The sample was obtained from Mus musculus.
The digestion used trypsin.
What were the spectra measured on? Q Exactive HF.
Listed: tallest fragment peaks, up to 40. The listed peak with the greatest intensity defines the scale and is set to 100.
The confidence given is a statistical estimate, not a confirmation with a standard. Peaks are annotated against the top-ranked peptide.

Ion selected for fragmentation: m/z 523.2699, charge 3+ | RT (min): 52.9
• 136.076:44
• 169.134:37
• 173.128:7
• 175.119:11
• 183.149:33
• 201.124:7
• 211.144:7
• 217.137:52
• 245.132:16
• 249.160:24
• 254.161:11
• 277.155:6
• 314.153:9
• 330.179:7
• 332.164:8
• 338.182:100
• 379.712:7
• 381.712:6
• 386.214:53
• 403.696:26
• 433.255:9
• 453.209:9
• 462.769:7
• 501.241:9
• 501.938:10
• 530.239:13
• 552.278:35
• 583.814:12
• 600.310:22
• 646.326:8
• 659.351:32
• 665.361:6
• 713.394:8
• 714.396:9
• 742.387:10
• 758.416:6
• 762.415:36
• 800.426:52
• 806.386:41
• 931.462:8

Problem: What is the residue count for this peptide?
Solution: Residues: 12.

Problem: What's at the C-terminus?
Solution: Arginine [R].

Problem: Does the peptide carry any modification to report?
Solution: Yes. To report: oxidation on M6.

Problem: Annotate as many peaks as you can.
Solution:
* 175.119 = y1
* 338.182 = y2
* 453.209 = y3
* 552.278 = y4
* 665.361 = y5
* 762.415 = y6
* 381.712 = y6 2+
* 646.326 = y10 2+
* 277.155 = b2
* 433.255 = b3
* 659.351 = b5
* 330.179 = b5 2+
* 806.386 = b6
* 403.696 = b6 2+
* 742.387 = b6-CH4SO
* 249.160 = a2
* 501.938 = parent-CH4SO 3+
* 183.149 = int(PI-CO)
* 211.144 = int(PI)
* 254.161 = int(RP)
* 530.239 = int(RPEM(ox))
* 136.076 = imm. Y

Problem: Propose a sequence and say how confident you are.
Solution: YIRPEM(ox)PIVDYR (0.99)
Likely interfering peptide: IMSIVDPNR (2+), giving b2 245.132, b3 332.164, y3 386.214, y4 501.241, y5 600.310, y6 713.394, y7 800.426, y8 931.462